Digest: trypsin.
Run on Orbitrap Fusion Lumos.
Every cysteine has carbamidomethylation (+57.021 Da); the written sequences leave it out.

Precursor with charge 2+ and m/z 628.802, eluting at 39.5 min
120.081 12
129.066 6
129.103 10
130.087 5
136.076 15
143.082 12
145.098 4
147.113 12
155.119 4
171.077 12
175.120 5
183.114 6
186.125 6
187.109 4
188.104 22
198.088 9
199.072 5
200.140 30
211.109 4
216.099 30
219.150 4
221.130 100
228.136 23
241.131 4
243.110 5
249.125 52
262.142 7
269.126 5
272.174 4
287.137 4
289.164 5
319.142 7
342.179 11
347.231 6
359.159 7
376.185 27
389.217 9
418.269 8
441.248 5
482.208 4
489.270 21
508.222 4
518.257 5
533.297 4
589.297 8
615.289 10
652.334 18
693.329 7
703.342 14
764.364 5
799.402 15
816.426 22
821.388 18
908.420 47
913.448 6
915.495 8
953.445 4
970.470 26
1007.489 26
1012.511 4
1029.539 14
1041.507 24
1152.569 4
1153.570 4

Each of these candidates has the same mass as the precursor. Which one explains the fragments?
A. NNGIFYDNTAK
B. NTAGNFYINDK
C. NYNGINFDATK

NTAGNFYINDK, listed as B. Count the b and y ions that match: 1 for A, 11 for B and 1 for C.

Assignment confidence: near certain
Peak assignments: 147.113 y1, 262.142 y2, 376.185 y3, 489.270 y4, 652.334 y5, 799.402 y6, 913.448 y7, 970.470 y8, 1041.507 y9, 216.099 b2, 287.137 b3, 129.103 y1-H2O, 130.087 y1-NH3, 359.159 y3-NH3, 953.445 y8-NH3, 198.088 b2-H2O, 199.072 b2-NH3, 269.126 b3-H2O, 188.104 a2, 243.110 internal AGN, 319.142 internal GNF, 482.208 internal GNFY, 120.081 imm(F), 136.076 imm(Y)
Probably co-isolated: TFVSGACDASIK (2+), giving 249.125 b2, 347.231 y3, 418.269 y4, 533.297 y5, 693.329 y6, 764.364 y7, 821.388 y8, 908.420 y9, 1007.489 y10